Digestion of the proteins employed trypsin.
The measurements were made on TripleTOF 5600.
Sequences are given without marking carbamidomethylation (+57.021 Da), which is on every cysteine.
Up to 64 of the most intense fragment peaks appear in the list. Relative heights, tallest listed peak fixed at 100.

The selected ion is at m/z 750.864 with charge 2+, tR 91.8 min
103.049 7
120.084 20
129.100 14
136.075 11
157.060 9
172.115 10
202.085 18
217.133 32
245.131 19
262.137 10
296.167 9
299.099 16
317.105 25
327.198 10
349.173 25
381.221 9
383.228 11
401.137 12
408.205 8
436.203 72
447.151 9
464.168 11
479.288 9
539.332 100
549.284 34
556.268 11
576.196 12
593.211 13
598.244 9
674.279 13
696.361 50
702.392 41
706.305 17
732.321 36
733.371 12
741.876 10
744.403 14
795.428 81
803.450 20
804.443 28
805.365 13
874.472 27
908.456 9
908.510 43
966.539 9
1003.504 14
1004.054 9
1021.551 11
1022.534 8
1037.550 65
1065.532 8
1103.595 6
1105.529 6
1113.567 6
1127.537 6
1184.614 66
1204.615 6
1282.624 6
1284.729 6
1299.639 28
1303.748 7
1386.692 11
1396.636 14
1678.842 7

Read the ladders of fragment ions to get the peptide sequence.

A neutral mass of 1499.713 Da follows from the precursor at m/z 750.864 with charge 2+.

From a start of water plus a proton (19.018), the y ions read from the C-terminal end:
y2 262.137: +243.119 = perhaps D + K, or G + W, or R + S (order unknown)
y3 349.173: +87.036 = S
y4 436.203: +87.030 = S
y5 549.284: +113.081 = L/I
y6 696.361: +147.077 = F
y7 795.428: +99.067 = V
y8 908.510: +113.082 = L/I
y9 1037.550: +129.040 = E
y10 1184.614: +147.064 = F
y11 1299.639: +115.025 = D
From the last y ion to the intact peptide (MH+): 201.08 = perhaps N + S (order unknown)

b series, reading in from the N-terminus, initial value a proton (1.007):
b2 202.085: +201.078 = perhaps N + S (order unknown)
b3 317.105: +115.020 = D
b5 593.211: +276.106 = perhaps E + F (order unknown)
b6 706.305: +113.094 = L/I
b7 805.365: +99.060 = V
b9 1065.532: +260.167 = perhaps F + L/I (order unknown)

So far the sequence reads [201.078 Da]DFELVFLSS[243.119 Da], with masses in place of the unread parts. L is written for L/I.

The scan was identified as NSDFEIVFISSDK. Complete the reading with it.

The gap of 201.078 is NS, calculated 201.075.
The gap of 243.119 is DK, calculated 243.122.
Its calculated mass is 1499.714 Da, and the precursor gives 1499.713.

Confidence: 99%
Ions assigned: 202.085 is b(2) | 262.137 is y(2) | 299.099 is b(3)-H2O | 317.105 is b(3) | 349.173 is y(3) | 436.203 is y(4) | 447.151 is b(4)-NH3 | 549.284 is y(5) | 576.196 is b(5)-NH3 | 593.211 is b(5) | 696.361 is y(6) | 706.305 is b(6) | 795.428 is y(7) | 805.365 is b(7) | 908.510 is y(8) | 1037.550 is y(9) | 1065.532 is b(9) | 1184.614 is y(10) | 1282.624 is y(11)-NH3 | 1299.639 is y(11) | 1386.692 is y(12)